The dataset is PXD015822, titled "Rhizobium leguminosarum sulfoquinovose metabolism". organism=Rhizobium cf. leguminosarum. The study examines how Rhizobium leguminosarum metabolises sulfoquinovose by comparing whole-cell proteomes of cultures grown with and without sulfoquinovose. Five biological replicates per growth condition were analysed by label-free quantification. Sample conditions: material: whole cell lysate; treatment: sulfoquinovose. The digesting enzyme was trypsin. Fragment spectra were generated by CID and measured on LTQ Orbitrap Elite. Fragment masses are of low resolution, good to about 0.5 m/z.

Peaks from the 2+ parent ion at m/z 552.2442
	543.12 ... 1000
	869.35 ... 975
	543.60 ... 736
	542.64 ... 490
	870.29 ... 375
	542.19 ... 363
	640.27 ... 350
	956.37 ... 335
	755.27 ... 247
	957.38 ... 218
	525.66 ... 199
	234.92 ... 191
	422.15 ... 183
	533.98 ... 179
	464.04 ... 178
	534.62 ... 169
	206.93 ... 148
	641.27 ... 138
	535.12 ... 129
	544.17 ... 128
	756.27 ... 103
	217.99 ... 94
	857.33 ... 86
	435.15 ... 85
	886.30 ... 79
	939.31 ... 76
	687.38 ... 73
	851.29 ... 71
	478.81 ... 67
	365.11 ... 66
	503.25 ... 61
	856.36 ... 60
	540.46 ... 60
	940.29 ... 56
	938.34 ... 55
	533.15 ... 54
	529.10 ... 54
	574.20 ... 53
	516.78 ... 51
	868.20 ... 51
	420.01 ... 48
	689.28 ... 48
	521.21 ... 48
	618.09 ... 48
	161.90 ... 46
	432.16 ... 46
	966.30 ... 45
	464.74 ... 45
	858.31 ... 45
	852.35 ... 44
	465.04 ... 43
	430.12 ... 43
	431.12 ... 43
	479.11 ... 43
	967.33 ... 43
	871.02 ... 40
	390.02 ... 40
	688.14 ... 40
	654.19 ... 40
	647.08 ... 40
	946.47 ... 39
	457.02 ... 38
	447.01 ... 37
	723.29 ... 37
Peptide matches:
* FSNDSMGFAK: 0.99
Mods: none
Theoretical neutral mass: 1102.4753 Da
Measured neutral mass: 1102.474 Da
Residues whose order the peaks leave open: S5-M6, A9-K10
Annotated peaks:
	543.12 ... 1000 = precursor-H2O²⁺
	869.35 ... 975 = y8
	543.60 ... 736 = unknown
	542.64 ... 490 = unknown
	870.29 ... 375 = y8 iso1
	542.19 ... 363 = unknown
	640.27 ... 350 = y6
	956.37 ... 335 = y9
	755.27 ... 247 = y7
	957.38 ... 218 = unknown
	525.66 ... 199 = unknown
	234.92 ... 191 = b2
	422.15 ... 183 = y4
	533.98 ... 179 = unknown
	464.04 ... 178 = b4
	534.62 ... 169 = unknown
	206.93 ... 148 = a2
	641.27 ... 138 = y6 iso1
	535.12 ... 129 = unknown
	544.17 ... 128 = unknown
	756.27 ... 103 = y7 iso1
	217.99 ... 94 = y2 or b2-NH3
	857.33 ... 86 = unknown
	435.15 ... 85 = y8²⁺
	886.30 ... 79 = b8
	939.31 ... 76 = unknown
	687.38 ... 73 = unknown
	851.29 ... 71 = y8-H2O
	478.81 ... 67 = y9²⁺
	365.11 ... 66 = y3
	503.25 ... 61 = unknown
	856.36 ... 60 = unknown
	540.46 ... 60 = unknown
	940.29 ... 56 = unknown
	938.34 ... 55 = y9-H2O
	533.15 ... 54 = b5-H2O
	529.10 ... 54 = unknown
	574.20 ... 53 = unknown
	516.78 ... 51 = unknown
	868.20 ... 51 = b8-H2O
	420.01 ... 48 = unknown
	689.28 ... 48 = unknown
	521.21 ... 48 = unknown
	618.09 ... 48 = unknown
	161.90 ... 46 = unknown
	432.16 ... 46 = unknown
	966.30 ... 45 = unknown
	464.74 ... 45 = unknown
	858.31 ... 45 = unknown
	852.35 ... 44 = unknown
	465.04 ... 43 = unknown
	430.12 ... 43 = unknown
	431.12 ... 43 = unknown
	479.11 ... 43 = unknown
	967.33 ... 43 = unknown
	871.02 ... 40 = unknown
	390.02 ... 40 = unknown
	688.14 ... 40 = unknown
	654.19 ... 40 = a6
	647.08 ... 40 = unknown
	946.47 ... 39 = unknown
	457.02 ... 38 = unknown
	447.01 ... 37 = b4-NH3
	723.29 ... 37 = unknown